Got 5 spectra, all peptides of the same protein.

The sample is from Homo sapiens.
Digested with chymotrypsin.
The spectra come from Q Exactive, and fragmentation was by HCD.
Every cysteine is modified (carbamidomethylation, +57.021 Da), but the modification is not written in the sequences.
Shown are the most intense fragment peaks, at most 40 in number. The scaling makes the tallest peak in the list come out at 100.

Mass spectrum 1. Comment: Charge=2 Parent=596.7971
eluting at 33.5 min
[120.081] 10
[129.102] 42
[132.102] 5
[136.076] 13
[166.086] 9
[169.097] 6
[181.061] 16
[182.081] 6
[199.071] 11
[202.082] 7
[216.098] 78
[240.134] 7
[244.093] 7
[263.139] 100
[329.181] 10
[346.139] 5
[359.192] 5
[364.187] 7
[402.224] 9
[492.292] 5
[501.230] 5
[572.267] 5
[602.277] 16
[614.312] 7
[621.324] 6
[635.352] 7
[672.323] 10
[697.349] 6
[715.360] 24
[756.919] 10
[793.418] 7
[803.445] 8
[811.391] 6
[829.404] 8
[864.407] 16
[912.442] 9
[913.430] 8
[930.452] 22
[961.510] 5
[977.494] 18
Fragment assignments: 166.086 y1 +F, 263.139 y2 +P, 364.187 y3 +T, 621.324 y5 +KE, 864.407 y7 +NE, 977.494 y8 +L, 216.098 b2 +SQ, 329.181 b3 +L, 572.267 b5 +NE, 829.404 b7 +KE, 930.452 b8 +T, 199.071 b2-17, 811.391 b7-18, 912.442 b8-18, 913.430 b8-17, 244.093 int(NE), 359.192 int(KET), 501.230 int(NEKE), 120.081 imm F
Suggested sequence: SQLNEKETPF 0.99

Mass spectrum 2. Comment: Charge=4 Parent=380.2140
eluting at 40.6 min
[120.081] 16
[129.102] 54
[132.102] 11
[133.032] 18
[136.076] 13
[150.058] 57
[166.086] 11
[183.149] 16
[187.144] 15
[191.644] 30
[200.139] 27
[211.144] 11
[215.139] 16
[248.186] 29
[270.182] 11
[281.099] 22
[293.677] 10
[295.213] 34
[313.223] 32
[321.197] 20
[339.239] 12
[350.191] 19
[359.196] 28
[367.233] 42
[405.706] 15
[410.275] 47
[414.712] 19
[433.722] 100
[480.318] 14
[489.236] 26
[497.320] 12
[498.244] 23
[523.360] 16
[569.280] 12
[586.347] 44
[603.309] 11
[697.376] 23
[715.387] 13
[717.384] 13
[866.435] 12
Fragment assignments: 150.058 y1 +M, 281.099 y2 +M, 866.435 y7, 433.722 y7^2, 498.244 y8^2 +E, 603.309 y10^2 +PI, 200.139 b2 +AK, 313.223 b3 +L, 410.275 b4 +P, 523.360 b5 +I, 489.236 y8-18^2, 715.387 y12-17^2, 295.213 b3-18, 183.149 int(LP-28), 211.144 int(LP), 339.239 int(KLP), 586.347 int(PRFGK), 717.384 int(PRFGKM), 120.081 imm F
Suggested sequence: AKLPIEPRFGKMM 0.99

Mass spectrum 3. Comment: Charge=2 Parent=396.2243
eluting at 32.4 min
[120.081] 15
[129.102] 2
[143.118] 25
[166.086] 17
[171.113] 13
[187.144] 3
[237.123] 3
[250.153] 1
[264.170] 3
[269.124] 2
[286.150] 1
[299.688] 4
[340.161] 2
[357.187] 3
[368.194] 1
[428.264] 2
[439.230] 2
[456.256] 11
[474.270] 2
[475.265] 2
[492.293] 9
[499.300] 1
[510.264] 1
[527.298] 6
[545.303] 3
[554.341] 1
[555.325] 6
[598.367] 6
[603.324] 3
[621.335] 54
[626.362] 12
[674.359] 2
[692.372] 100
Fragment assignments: 166.086 y1 +F, 237.123 y2 +A, 492.293 y4 +RV, 621.335 y5 +E, 692.372 y6 +A, 171.113 b2 +VA, 456.256 b4 +ER, 555.325 b5 +V, 626.362 b6 +A, 475.265 y4-17, 603.324 y5-18, 674.359 y6-18, 439.230 b4-17, 143.118 a2, 428.264 a4, 598.367 a6, 286.150 int(ER), 357.187 int(AER), 120.081 imm F
Suggested sequence: VAERVAF 0.99

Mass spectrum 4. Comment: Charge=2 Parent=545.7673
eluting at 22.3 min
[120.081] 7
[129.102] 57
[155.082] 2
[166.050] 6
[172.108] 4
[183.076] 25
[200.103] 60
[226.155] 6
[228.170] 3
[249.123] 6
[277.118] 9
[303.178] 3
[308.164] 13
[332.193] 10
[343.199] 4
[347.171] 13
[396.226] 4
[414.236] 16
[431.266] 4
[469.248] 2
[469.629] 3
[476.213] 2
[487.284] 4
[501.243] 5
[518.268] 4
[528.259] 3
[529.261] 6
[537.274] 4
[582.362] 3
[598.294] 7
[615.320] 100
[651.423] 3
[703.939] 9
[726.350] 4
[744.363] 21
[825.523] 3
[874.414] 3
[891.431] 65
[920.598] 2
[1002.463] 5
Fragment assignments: 303.178 y2 +RQ, 518.268 y4 +SQ, 615.320 y5 +P, 308.164 y5^2, 744.363 y6 +E, 891.431 y7 +F, 200.103 b2 +AQ, 347.171 b3 +F, 476.213 b4 +E, 501.243 y4-17, 598.294 y5-17, 726.350 y6-18, 1002.463 y8-17, 183.076 b2-17, 172.108 a2, 249.123 int(FE-28), 277.118 int(FE), 469.248 int(PSQR), 120.081 imm F
Suggested sequence: AQFEPSQRQ 0.99

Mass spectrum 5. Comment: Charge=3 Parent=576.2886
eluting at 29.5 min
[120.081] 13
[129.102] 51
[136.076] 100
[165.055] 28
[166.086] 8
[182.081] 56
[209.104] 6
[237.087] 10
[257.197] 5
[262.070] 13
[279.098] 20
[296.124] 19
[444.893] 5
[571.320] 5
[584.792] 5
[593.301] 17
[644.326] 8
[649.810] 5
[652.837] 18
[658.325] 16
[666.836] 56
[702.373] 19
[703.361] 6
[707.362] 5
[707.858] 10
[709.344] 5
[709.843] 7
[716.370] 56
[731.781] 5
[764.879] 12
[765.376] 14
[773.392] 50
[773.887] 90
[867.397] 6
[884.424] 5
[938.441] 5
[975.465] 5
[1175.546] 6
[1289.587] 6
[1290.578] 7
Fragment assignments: 182.081 y1 +Y, 296.124 y2 +N, 884.424 y7, 257.197 b2 +KK, 129.102 b2^2, 571.320 b5 +DAQ, 593.301 b11^2, 666.836 b12^2 +F, 716.370 b13^2 +V, 773.392 b14^2 +N, 279.098 y2-17, 867.397 y7-17, 938.441 y8-17, 584.792 b11-17^2, 658.325 b12-17^2, 707.362 b13-18^2, 707.858 b13-17^2, 764.879 b14-17^2, 120.081 imm F, 136.076 imm Y, 765.376 b14-17^2 13C, 773.887 b14^2 13C
Suggested sequence: KKDAQSNAARDFVNY 0.99

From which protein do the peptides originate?
ATP-dependent RNA helicase A (DHX9, Q08211).

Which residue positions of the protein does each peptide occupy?
KKDAQSNAARDFVNY (54-68), AQFEPSQRQ (316-324), VAERVAF (453-459), SQLNEKETPF (625-634), AKLPIEPRFGKMM (856-868).

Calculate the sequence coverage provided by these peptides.
Of 1270 residues, they cover 54 (4%).